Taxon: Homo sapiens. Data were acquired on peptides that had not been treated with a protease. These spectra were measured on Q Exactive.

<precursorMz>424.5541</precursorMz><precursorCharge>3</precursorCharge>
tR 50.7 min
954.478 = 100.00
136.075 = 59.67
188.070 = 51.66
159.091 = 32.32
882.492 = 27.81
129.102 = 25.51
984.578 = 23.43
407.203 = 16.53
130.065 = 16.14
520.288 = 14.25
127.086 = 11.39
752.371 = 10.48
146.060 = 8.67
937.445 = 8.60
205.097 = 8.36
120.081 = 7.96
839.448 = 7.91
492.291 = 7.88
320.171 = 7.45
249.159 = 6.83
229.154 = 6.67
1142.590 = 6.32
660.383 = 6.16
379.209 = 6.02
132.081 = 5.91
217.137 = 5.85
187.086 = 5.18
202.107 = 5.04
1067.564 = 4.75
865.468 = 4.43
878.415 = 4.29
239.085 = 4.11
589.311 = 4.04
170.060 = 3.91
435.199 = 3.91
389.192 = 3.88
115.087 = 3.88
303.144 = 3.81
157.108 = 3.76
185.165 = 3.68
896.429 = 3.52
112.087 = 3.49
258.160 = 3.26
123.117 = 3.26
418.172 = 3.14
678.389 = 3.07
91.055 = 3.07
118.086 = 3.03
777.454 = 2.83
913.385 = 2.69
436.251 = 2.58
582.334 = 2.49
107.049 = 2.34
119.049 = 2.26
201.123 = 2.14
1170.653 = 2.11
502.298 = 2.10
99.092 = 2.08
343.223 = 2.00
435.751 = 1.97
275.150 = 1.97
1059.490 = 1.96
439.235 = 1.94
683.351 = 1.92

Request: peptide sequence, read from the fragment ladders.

Precursor at m/z 424.5541 and 3+, hence neutral mass 1270.640 Da.

y ladder (C-terminus first), start = water + proton (19.018):
y1 205.097: +186.079 = W
y(n) 589.311: +384.214 = a gap, not read here
y(n) 752.371: +163.060 = Y
Between the last y ion and the whole peptide (MH+): 519.28 = a gap, not read here

From the N-terminus, the b series, with one proton (1.007) as its origin:
b2 320.171: +319.164 = perhaps R + Y (order unknown)
b3 407.203: +87.032 = S
b4 520.288: +113.085 = L/I
b5 683.351: +163.063 = Y
b6 839.448: +156.097 = R
b7 954.478: +115.030 = D
b8 1067.564: +113.086 = L/I
From: last b ion; to: whole peptide (MH+ - H2O); difference: 186.07 = W

These steps get as far as [319.164]SLYRDLW, leaving the gaps open. Any L could be I.

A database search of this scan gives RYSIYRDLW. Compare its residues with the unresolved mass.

- RY: calculated 319.164, observed 319.164
Whole peptide: calculated 1270.646 Da, measured 1270.640.

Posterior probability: 0.99
Ions assigned: imm. R-NH3 (112.09), imm. Y (136.08), imm. W (159.09), y1-H2O (187.09), int SI (201.12), y1 (205.10), b2-NH3 (303.14), b2 (320.17), a3 (379.21), b3-H2O (389.19), b3 (407.20), int YRD (435.20), a4 (492.29), b4 (520.29), y4 (589.31), b5 (683.35), y5 (752.37), b6 (839.45), b7-NH3 (937.45), b7 (954.48), b8 (1067.56)